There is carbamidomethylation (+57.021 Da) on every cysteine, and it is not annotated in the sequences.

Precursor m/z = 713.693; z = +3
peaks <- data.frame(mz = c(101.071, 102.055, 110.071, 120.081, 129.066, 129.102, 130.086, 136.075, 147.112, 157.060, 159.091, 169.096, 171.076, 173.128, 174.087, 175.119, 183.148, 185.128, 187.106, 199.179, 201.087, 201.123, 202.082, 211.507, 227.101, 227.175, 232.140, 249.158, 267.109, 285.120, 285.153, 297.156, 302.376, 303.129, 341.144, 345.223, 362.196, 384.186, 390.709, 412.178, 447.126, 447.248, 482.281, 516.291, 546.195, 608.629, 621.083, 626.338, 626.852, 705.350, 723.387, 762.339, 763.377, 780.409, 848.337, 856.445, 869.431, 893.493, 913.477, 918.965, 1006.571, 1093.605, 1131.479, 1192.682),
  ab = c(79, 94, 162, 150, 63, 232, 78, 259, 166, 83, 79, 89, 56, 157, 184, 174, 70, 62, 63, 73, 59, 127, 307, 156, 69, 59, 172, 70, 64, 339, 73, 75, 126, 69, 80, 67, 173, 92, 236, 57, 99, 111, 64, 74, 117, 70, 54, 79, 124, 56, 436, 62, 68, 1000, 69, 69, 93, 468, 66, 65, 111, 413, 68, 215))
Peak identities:
- 110.07: immonium H
- 169.10: int(VS-H2O)
- 173.13: int(TV-CO)
- 174.09: a2
- 175.12: y1
- 187.11: int(VS)
- 199.18: int(LI-CO)
- 201.12: int(TV)
- 202.08: b2
- 227.18: int(LI)
- 232.14: y2
- 285.12: b3-H2O
- 303.13: b3
- 345.22: y3
- 362.20: y7++
- 384.19: b4-H2O
- 390.71: y8++
- 447.13: int(DCNG)
- 447.25: y9++
- 482.28: y4
- 626.34: y6
- 723.39: y7
- 763.38: y8-NH3
- 780.41: y8
- 869.43: y17++
- 893.49: y9
- 918.97: y18++
- 1006.57: y10
- 1093.61: y11
- 1192.68: y12
Possible peptides:
1. NSTVDCNGVVSLIGPGSHIGR	99%
Elemental formula: C88H147N29O31S; Explained intensity: 65%; Cleavages seen: 14 of 20; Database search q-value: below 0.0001; Observed mass: 2138.057 Da

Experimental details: The study covers Mus musculus and Rattus norvegicus. Experimental condition: material: brain membrane fraction; treatment: none (input membranes); method: Q Exactive HF-X, HCD top25. The sample was digested using trypsin. Fragmentation mode: HCD.